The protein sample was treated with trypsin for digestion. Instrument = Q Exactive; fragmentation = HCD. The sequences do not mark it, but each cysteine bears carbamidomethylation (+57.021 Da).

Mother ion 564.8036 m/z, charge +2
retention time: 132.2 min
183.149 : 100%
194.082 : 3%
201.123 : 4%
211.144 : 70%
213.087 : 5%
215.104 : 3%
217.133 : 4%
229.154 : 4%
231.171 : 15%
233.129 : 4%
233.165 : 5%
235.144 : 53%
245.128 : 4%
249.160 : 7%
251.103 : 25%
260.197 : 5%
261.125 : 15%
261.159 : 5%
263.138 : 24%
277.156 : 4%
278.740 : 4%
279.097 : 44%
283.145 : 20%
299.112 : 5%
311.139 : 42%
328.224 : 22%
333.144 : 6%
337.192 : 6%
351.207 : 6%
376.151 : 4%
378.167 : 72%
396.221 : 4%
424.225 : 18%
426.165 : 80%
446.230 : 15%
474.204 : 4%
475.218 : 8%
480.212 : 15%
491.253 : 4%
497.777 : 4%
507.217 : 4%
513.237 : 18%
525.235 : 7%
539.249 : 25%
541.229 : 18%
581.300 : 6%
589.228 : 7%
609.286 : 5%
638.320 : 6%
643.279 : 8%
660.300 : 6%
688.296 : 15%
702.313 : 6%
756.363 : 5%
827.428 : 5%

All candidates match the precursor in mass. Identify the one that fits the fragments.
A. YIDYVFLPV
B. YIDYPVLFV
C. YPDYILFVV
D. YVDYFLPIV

D (YVDYFLPIV).

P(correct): 0.99
Peak labels: 426.165 (internal-DYF) | 378.167 (b3) | 235.144 (a2) | 539.249 (internal-DYFL) | 263.138 (b2) | 328.224 (y3) | 513.237 (a4) | 424.225 (internal-YFL) | 541.229 (b4) | 231.171 (y2) | 688.296 (b5) | 525.235 (internal-VDYF) | 660.300 (a5) | 245.128 (b2-H2O)